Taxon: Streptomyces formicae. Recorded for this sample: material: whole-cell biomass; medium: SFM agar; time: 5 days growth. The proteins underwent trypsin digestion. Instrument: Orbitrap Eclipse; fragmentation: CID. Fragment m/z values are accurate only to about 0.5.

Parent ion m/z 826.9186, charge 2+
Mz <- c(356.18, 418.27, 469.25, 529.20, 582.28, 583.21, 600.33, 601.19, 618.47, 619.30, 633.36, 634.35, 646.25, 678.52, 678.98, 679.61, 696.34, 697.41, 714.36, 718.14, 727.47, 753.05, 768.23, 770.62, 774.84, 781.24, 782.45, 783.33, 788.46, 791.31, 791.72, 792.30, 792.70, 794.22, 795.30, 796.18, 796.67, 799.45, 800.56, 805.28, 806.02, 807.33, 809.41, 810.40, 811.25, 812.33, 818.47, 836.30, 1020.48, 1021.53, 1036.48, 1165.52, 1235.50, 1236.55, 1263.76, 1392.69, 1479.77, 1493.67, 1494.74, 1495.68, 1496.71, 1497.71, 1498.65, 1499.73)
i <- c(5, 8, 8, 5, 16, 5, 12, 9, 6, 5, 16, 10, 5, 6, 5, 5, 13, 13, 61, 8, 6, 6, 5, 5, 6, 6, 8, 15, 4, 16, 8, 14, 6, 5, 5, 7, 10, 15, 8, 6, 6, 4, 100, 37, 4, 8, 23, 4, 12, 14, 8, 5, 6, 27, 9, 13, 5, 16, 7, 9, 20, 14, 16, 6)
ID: (+304.21)-IAEAESDLEESR
ID confidence: highly likely
Other contenders: none in contention
Chemical formula: C62[13C]7H114N16[15N]2O28 | Share of listed intensity explained: 10% | Protein: Secreted protein (KY5_4465, A0A291QDE5) | Measured neutral mass: 1651.823 Da
Peak identities: b1 418.27, b3-H2O 600.33, y5 633.36, b5 818.47, b7 1020.48, y11 1235.50